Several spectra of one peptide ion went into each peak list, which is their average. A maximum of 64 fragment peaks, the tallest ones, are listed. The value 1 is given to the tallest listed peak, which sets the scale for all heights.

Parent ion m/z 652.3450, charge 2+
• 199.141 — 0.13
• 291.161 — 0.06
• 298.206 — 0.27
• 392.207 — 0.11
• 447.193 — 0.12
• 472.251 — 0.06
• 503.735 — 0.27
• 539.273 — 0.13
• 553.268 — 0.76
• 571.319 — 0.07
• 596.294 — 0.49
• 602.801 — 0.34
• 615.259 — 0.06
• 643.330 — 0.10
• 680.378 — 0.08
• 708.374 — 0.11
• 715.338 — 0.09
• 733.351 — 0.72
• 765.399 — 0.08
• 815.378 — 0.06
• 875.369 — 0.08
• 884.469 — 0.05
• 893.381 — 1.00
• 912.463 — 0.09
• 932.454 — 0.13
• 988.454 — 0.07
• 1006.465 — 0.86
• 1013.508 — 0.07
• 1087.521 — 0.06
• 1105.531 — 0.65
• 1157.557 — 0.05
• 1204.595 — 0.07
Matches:
1) VVVLC(cam)HGFTGSK (99%)
Molecular formula: C58H94N16O16S
Calculated mass: 1302.6754 Da
Cleavages seen: 10 of 11
Ion assignments:
893.38  y8
1006.47  y9
553.27  y10++
733.35  y7
1105.53  y10
596.29  y6
602.80  y11++
503.74  y9++
298.21  b3
199.14  b2
539.27  y5
447.19  y8++
708.37  b6
392.21  y4
643.33  p-H2O++
912.46  b8
715.34  y7-H2O
875.37  y8-H2O
680.38  a6
765.40  b7
1204.60  y11
571.32  b5
988.45  y9-H2O
1013.51  b9
291.16  y3
1087.52  y10-H2O
472.25  VVLC(cam) internal
1157.56  b11
884.47  a8

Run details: Species: Zea mays. Fragmentation used: CID.